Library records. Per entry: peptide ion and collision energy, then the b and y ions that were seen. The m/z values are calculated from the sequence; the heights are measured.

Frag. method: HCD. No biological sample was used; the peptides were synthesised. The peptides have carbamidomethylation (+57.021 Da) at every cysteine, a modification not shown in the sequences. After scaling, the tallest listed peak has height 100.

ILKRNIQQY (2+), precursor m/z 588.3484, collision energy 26
866.56(100) <b7>,
497.81(97) <b8++>,
949.52(44) <y7>,
310.14(37) <y2>,
738.50(28) <b6>,
475.26(27) <y7++>,
531.81(25) <y8++>,
182.08(18) <y1>,
821.43(17) <y6>,
227.18(17) <b2>,
433.78(11) <b7++>,
438.20(10) <y3>,
1062.61(6) <y8>,
511.37(6) <b4>,
625.41(5) <b5>

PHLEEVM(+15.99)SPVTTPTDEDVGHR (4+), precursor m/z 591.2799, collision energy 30
513.24(100) <y9++>,
705.36(72) <b6>,
712.34(72) <y6>,
712.34(72) <y13++>,
1025.46(59) <y9>,
606.29(49) <b5>,
475.23(36) <y13+++>,
369.20(31) <y3>,
426.70(29) <b7++>,
468.27(26) <y4>,
235.12(25) <b2>,
583.29(25) <y5>,
614.28(23) <y11++>,
563.76(23) <y10++>,
939.42(23) <b8>,
755.86(22) <y14++>,
852.39(17) <b7>,
1227.56(16) <y11>,
827.36(16) <y7>,
928.41(13) <y8>,
175.12(11) <y1>,
470.22(11) <b8++>,
663.82(11) <y12++>,
477.25(10) <b4>,
353.18(10) <b6++>,
1126.51(10) <y10>,
348.20(5) <b3>,
234.64(5) <y4++>,
518.74(4) <b9++>,
414.19(3) <y7++>,
356.67(3) <y6++>

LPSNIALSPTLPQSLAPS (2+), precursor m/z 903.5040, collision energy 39
203.10(100) <y2>,
412.22(25) <b4>,
596.34(23) <b6>,
709.42(11) <b7>,
525.30(11) <b5>,
1107.64(9) <b11>,
994.56(8) <b10>,
274.14(8) <y3>,
796.46(8) <b8>,
211.14(6) <b2>,
298.18(2) <b3>,
699.37(1) <y7>,
1603.91(1) <b16>,
106.05(1) <y1>

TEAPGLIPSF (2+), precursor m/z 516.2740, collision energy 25
350.17(100) <y3>,
682.38(44) <b7>,
166.09(29) <y1>,
569.29(26) <b6>,
463.26(18) <y4>,
253.12(11) <y2>,
231.10(10) <b2>,
302.13(6) <b3>,
866.46(6) <b9>,
730.41(5) <y7>,
801.45(4) <y8>,
779.43(2) <b8>,
456.21(2) <b5>

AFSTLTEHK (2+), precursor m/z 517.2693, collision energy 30
815.43(100) <y7>,
219.11(33) <b2>,
728.39(25) <y6>,
514.26(23) <y4>,
627.35(20) <y5>,
284.17(17) <y2>,
408.22(16) <y7++>,
481.75(16) <y8++>,
306.14(6) <b3>,
147.11(5) <y1>,
413.21(5) <y3>,
962.49(3) <y8>,
314.18(1) <y5++>,
407.19(1) <b4>,
364.70(1) <y6++>

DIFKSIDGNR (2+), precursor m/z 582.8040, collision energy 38
661.33(100) <y6>,
346.18(63) <y3>,
789.42(32) <y7>,
936.49(22) <y8>,
229.12(21) <b2>,
574.29(20) <y5>,
461.21(14) <y4>,
395.21(13) <y7++>,
175.12(11) <y1>,
468.75(7) <y8++>,
591.31(4) <b5>,
376.19(2) <b3>,
331.17(1) <y6++>,
289.16(1) <y2>,
525.29(1) <y9++>,
504.28(1) <b4>,
876.45(1) <b8>,
819.42(1) <b7>,
704.40(1) <b6>

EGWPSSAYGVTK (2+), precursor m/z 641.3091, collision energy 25
909.47(100) <y9>,
455.24(58) <y9++>,
373.15(19) <b3>,
548.28(16) <y10++>,
812.41(13) <y8>,
725.38(9) <y7>,
638.35(4) <y6>,
248.16(4) <y2>,
404.25(4) <y4>,
567.31(4) <y5>,
147.11(3) <y1>,
187.07(1) <b2>,
470.20(1) <b4>,
1095.55(1) <y10>